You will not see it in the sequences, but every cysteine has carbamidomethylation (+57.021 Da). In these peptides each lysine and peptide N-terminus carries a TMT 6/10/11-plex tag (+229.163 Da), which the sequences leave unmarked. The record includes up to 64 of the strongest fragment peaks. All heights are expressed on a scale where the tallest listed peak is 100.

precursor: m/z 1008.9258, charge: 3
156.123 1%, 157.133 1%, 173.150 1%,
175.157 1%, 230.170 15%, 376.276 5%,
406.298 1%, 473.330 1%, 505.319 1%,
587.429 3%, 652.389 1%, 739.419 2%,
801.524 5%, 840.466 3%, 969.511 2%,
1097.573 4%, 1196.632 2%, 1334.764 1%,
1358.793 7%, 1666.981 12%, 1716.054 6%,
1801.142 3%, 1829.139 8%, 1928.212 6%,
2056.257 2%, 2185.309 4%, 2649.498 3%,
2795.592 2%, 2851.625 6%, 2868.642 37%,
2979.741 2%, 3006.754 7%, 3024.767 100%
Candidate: KVDETVLDKIVQETSFEK (prob. 0.99)
PTMs: only the fixed ones; Elemental formula: C125[13C]16H234N26[15N]4O41; Calculated mass: 3023.7566 Da; Precursor mass error: -0.3 ppm; Explained intensity: 76%; Bonds covered: 12 of 17; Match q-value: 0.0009; Protein: Sulfotransferase 1C2 (SULT1C2, O00338); Position in protein: 215-232; Measured neutral mass: 3023.756 Da
Fragment assignments:
mz,ion
376.276,y1
505.319,y2
652.389,y3
739.419,y4
840.466,y5
969.511,y6
1097.573,y7
1196.632,y8
1666.981,y10
587.429,b1
801.524,b3
1358.793,b8
1716.054,b9
1829.139,b10
1928.212,b11
2056.257,b12
2185.309,b13
2649.498,b17
1801.142,a10
3024.767,precursor
230.170,intact tag

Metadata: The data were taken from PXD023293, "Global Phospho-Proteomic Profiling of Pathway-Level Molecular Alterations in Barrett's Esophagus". Sample organism: Homo sapiens. Conditions of this sample: material: esophageal biopsy; multiplexed: Barrett's esophagus, paired adjacent normal and non-Barrett's control biopsies. Digested with trypsin. Which instrument? Q Exactive HF-X. Fragment peaks have been charge-reduced to 1+ wherever their charge could be determined.